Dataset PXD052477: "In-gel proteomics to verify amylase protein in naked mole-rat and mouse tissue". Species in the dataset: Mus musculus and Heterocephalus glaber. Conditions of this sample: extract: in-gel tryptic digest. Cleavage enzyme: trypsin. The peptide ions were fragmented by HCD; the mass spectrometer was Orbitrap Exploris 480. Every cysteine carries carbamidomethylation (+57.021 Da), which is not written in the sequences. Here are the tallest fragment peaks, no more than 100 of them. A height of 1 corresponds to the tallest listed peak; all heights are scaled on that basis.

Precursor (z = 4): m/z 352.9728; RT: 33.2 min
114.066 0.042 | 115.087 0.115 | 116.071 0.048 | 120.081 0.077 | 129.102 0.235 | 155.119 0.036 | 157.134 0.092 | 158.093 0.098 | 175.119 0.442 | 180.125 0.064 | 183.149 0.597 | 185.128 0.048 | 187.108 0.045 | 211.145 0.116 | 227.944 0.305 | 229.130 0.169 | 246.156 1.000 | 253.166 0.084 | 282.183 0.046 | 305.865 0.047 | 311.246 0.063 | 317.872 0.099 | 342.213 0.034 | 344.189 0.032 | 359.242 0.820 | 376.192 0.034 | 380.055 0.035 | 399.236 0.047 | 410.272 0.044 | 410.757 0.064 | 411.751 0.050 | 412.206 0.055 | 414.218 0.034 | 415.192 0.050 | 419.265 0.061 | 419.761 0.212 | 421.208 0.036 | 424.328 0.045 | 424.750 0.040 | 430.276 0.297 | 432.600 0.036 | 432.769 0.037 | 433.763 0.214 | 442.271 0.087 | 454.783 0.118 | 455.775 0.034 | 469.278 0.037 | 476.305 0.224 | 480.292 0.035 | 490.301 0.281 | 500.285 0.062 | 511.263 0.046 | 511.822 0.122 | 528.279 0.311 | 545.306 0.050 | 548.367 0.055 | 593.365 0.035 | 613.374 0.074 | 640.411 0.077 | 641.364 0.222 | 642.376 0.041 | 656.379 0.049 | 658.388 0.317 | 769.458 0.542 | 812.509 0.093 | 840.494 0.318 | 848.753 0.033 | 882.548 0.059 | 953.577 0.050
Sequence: LREELKPIALAR [99%]
Calculated mass: 1407.8562 Da; Precursor mass error: +4.2 ppm; Matched intensity: 61%; Backbone bonds with an ion: 10 of 11; Protein match: Dihydrolipoamide acetyltransferase component of pyruvate dehydrogenase complex (Dbt, G5AYQ0); Protein's organism: Heterocephalus glaber; Order not shown by the fragments: R2-E3
Annotated peaks:
157.134  internal IA-CO
158.093  y1-NH3
175.119  y1
180.125  y3++
183.149  internal PI-CO
185.128  internal IA
211.145  internal PI
229.130  y2-NH3
246.156  y2
253.166  b2-NH3
282.183  internal PIA
342.213  y3-NH3
359.242  y3
399.236  b3
415.192  internal REE
424.750  b7-H2O++
430.276  y4
432.600  y11+++
433.763  b7++
490.301  b8++
500.285  a4
528.279  b4
640.411  y6
641.364  b5
769.458  b6